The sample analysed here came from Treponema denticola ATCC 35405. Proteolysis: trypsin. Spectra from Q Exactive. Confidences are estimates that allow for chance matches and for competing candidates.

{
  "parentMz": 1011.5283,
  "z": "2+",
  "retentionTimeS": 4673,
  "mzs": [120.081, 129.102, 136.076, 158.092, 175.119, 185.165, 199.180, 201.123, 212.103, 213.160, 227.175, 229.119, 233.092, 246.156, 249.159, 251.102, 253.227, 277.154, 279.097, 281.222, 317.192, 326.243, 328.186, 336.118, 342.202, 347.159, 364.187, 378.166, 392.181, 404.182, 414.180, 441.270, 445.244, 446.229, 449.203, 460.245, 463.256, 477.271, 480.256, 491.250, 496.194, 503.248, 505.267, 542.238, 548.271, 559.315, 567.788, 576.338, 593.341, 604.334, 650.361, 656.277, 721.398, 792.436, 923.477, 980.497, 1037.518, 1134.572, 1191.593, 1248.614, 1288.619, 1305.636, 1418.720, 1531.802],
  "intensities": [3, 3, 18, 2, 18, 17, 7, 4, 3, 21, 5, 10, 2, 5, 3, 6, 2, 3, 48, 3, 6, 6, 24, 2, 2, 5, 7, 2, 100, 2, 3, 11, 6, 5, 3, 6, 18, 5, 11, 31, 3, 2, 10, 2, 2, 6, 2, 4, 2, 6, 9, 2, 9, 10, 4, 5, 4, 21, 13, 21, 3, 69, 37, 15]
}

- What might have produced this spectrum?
  YDLVIIGGGPGGMAAGIYAAR [confident]

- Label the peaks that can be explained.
  immonium Y 136.076, y1-NH3 158.092, y1 175.119, internal-LV-CO 185.165, internal-II-CO 199.180, internal-DL-CO 201.123, internal-GGP 212.103, internal-LV 213.160, internal-II 227.175, internal-DL 229.119, y2 246.156, internal-IY-CO 249.159, a2 251.102, internal-IY 277.154, b2 279.097, y3 317.192, internal-LVI 326.243, internal-DLV 328.186, a3 364.187, b3 392.181, internal-PGGMA 414.180, internal-DLVI 441.270, a4 463.256, y4 480.256, b4 491.250, y12 2+ 567.788, a5 576.338, y5 593.341, b5 604.334, y6 650.361, y7 721.398, y8 792.436, y9 923.477, y10 980.497, y11 1037.518, y12 1134.572, y13 1191.593, y14 1248.614, y15-NH3 1288.619, y15 1305.636, y16 1418.720, y17 1531.802

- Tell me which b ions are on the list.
  b2, b3, b4 and b5.

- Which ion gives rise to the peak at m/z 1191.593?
  m/z: 1191.593 | Ion: y13 | Description: the last 13 residues (GPGGMAAGIYAAR), charge 1+